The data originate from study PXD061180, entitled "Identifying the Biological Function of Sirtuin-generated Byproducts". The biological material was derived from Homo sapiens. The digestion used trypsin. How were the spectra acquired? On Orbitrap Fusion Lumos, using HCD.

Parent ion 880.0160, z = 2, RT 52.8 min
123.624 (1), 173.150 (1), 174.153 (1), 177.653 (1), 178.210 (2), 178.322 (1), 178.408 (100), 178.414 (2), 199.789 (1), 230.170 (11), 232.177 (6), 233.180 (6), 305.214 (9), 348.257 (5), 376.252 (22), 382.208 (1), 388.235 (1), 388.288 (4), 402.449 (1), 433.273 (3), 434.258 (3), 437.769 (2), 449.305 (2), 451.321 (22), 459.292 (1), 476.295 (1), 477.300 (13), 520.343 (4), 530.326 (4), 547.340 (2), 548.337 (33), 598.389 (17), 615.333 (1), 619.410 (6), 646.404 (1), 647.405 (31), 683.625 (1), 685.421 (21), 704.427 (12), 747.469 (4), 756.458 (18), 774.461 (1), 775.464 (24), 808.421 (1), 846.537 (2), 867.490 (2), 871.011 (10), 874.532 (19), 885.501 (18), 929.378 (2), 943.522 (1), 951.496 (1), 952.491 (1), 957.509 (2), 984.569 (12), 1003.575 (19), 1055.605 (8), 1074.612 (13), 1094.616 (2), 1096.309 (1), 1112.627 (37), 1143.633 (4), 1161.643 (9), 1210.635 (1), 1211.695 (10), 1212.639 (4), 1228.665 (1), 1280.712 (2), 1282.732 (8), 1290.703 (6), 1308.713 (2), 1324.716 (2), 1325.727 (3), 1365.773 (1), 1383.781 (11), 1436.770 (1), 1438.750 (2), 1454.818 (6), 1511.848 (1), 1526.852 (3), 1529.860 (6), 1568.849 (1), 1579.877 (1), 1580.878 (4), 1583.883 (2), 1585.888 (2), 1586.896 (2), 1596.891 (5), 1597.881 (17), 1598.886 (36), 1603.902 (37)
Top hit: (tmtpro)-ATAVGAVEASFK(tmtpro)
How sure: 99%
Not ruled out: none
Modifications: a TMTpro tag on the N-terminus and a TMTpro tag on K12; Elemental formula: C67[13C]14H133N15[15N]4O23; Precursor mass error: +0.1 ppm; Explained intensity: 59%; Cleavages seen: 11 of 11; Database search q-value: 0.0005; Organism: Homo sapiens; Observed mass: 1758.017 Da; Cleavage: one end was not made by the enzyme; Residues whose order the peaks leave open: none
Labelled peaks:
305.214,tag ion
348.257,a1
376.252,b1
449.305,a2
451.321,y1
459.292,b2-H2O
477.300,b2
520.343,a3
530.326,b3-H2O
548.337,b3
598.389,y2
619.410,a4
647.405,b4
685.421,y3
704.427,b5
747.469,a6
756.458,y4
775.464,b6
846.537,a7
867.490,y5-H2O
871.011,parent-H2O(2+)
874.532,b7
885.501,y5
984.569,y6
1003.575,b8
1055.605,y7
1074.612,b9
1094.616,y8-H2O
1112.627,y8
1143.633,b10-H2O
1161.643,b10
1211.695,y9
1280.712,a11
1282.732,y10
1290.703,b11-H2O
1308.713,b11
1365.773,y11-H2O
1383.781,y11